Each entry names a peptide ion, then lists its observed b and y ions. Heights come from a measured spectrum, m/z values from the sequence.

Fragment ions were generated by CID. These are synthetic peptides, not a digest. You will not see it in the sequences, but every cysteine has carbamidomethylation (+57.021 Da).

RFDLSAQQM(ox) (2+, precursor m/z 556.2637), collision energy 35
166.053 9 y1
294.112 34 y2
304.177 3 b2
345.682 1 b6^2
409.711 3 b7^2
419.204 9 b3
422.170 25 y3
473.741 9 b8^2
493.208 22 y4
532.288 57 b4
580.240 29 y5
619.320 30 b5
690.357 53 b6
693.324 8 y6
808.351 4 y7
818.416 100 b7
946.474 61 b8

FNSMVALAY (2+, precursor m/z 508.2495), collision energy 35
182.081 73 y1
253.118 46 y2
262.119 3 b2
349.151 1 b3
366.202 35 y3
437.239 86 y4
480.191 67 b4
536.308 11 y5
579.260 100 b5
650.297 49 b6
667.348 1 y6
754.380 3 y7
763.381 81 b7
834.418 92 b8

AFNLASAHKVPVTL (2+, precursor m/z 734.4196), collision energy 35
219.113 1 b2
233.150 6 y2
332.218 1 y3
333.156 9 b3
397.250 1 y7^2
429.271 47 y4
432.769 1 y8^2
446.240 6 b4
470.754 1 b9^2
476.285 1 y9^2
511.803 2 y10^2
517.277 6 b5
520.288 4 b10^2
528.339 7 y5
568.814 13 b11^2
604.309 12 b6
618.348 39 b12^2
625.367 6 y12^2
656.434 14 y6
668.872 28 b13^2
675.346 4 b7
698.901 2 y13^2
793.493 18 y7
812.405 12 b8
864.530 8 y8
940.500 18 b9
951.562 20 y9
1022.599 34 y10
1039.568 100 b10
1135.683 2 y11
1136.621 2 b11
1235.690 6 b12
1249.726 1 y12
1336.737 1 b13
1396.795 1 y13

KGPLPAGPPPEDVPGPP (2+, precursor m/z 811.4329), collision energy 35
270.145 2 y3
283.176 1 b3
367.198 46 y4
396.261 4 b4
408.242 3 b9^2
466.266 4 y5
493.313 1 b5
521.290 2 b11^2
564.350 4 b6
578.803 4 b12^2
581.293 3 y6
621.372 8 b7
628.338 3 b13^2
705.375 11 b15^2
710.336 8 y7
718.425 15 b8
753.901 41 b16^2
904.441 2 y9
912.530 3 b10
1001.494 3 y10
1041.573 4 b11
1058.515 2 y11
1129.552 3 y12
1156.600 4 b12
1226.605 9 y13
1255.668 100 b13
1339.689 1 y14
1352.721 1 b14
1409.742 8 b15
1436.742 1 y15
1493.763 2 y16

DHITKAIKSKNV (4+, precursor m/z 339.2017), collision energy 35
118.086 3 y1
127.050 1 b2^2
183.592 1 b3^2
192.455 4 y5^3
199.111 1 b5^3
224.132 5 y4^2
230.150 1 y6^3
232.129 2 y2
234.116 1 b4^2
253.093 11 b2
253.829 4 y7^3
260.485 1 b7^3
288.179 2 y5^2
296.527 1 y8^3
298.164 2 b5^2
303.184 6 b8^3
330.210 59 y9^3
332.194 2 b9^3
333.682 1 b6^2
344.721 1 y6^2
360.224 2 y3
366.177 6 b3
367.905 11 y10^3
374.893 9 b10^3
380.240 11 y7^2
390.224 6 b7^2
412.907 100 b11^3
444.287 2 y8^2
447.256 8 y4
454.272 18 b8^2
467.225 4 b4
494.811 2 y9^2
497.788 1 b9^2
551.353 1 y10^2
561.835 4 b10^2
575.351 1 y5
595.320 2 b5
619.883 1 y11^2
666.357 1 b6
779.441 1 b7
907.536 1 b8

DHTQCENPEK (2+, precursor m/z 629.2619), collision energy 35
253.093 87 b2
354.141 19 b3
373.208 83 y3
482.199 7 b4
487.251 21 y4
491.688 5 b8^2
556.209 11 b9^2
571.748 77 y9^2
616.294 11 y5
771.273 11 b6
776.324 25 y6
885.316 71 b7
904.383 52 y7
1005.431 100 y8
1111.411 30 b9

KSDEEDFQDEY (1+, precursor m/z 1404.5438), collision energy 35
426.151 2 y3
460.204 6 b4
554.209 11 y4
589.246 21 b5
701.278 8 y5
704.273 98 b6
816.305 15 y6
851.342 45 b7
945.347 19 y7
979.400 43 b8
1074.390 4 y8
1094.427 100 b9
1189.417 18 y9
1223.470 40 b10
1276.449 2 y10